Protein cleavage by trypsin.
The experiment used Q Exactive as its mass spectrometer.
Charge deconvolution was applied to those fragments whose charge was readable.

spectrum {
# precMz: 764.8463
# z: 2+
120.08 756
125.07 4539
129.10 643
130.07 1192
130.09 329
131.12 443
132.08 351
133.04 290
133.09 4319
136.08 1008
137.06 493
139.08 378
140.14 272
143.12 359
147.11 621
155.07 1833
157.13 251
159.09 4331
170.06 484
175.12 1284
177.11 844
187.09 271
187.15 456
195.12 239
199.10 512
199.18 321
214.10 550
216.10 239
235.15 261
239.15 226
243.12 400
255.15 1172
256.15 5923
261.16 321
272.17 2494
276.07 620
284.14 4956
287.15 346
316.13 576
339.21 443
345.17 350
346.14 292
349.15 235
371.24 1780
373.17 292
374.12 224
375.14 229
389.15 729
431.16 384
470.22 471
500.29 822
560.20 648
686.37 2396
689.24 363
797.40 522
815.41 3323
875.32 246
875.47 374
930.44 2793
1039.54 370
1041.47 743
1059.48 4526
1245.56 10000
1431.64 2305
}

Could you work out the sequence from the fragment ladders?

The precursor is at m/z 764.8463, its charge is 2+, and its neutral mass is 1527.678 Da.

The y ions, taken from the C-terminus, build up from water plus a proton (19.018):
y1 175.12: +156.10 = R
y2 272.17: +97.05 = P
y3 371.24: +99.07 = V
y4 500.29: +129.05 = E
y5 686.37: +186.08 = W
y6 815.41: +129.04 = E
y7 930.44: +115.03 = D
y8 1059.48: +129.04 = E
y9 1245.56: +186.08 = W
y10 1431.64: +186.08 = W
Delta mass, final y ion to intact peptide (MH+): 97.05 = P

The matched peptide reads PWWEDEWEVPR and has a calculated mass of 1527.678 Da.

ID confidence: 0.99
Peak labels: 159.09 imm(W), 175.12 y1, 255.15 y2-NH3, 256.15 a2, 272.17 y2, 284.14 b2, 316.13 internal WE, 345.17 internal WW-CO, 371.24 y3, 373.17 internal WW, 374.12 internal EDE, 431.16 internal WED, 500.29 y4, 560.20 internal WEDE, 686.37 y5, 797.40 y6-H2O, 815.41 y6, 930.44 y7, 1041.47 y8-H2O, 1059.48 y8, 1245.56 y9, 1431.64 y10